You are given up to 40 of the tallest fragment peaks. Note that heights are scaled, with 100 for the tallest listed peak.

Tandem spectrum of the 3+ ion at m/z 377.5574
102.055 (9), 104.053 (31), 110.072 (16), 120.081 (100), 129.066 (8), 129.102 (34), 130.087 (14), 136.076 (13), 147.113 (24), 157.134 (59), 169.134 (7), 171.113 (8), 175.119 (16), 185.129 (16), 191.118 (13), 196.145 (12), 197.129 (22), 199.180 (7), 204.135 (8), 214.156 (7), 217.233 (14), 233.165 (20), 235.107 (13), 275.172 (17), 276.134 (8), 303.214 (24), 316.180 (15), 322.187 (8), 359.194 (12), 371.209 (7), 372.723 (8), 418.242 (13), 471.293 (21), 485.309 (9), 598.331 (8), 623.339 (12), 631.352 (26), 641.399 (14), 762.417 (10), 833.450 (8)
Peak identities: {"y(1)+ +K": 147.113, "y(3)+ +PD": 359.194, "y(6)+ +FQK": 762.417, "y(7)+ +A": 833.450, "b(2)+ +AI": 185.129, "y(1)-H2O+": 129.102, "y(1)-NH3+": 130.087, "a(2)+": 157.134, "F immonium": 120.081}
Peptide matches:
1. AILAFQKPDK	0.99
Chemical formula: C53H87N13O14
Calculated mass: 1129.6495 Da
Error: +0.7 ppm
Bonds covered: 5 of 9
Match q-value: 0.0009
Measured neutral mass: 1129.650 Da
Residues whose order the peaks leave open: A1-I2, F5-K7, P8-D9

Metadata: The protease used was trypsin. Fragmentation type: HCD.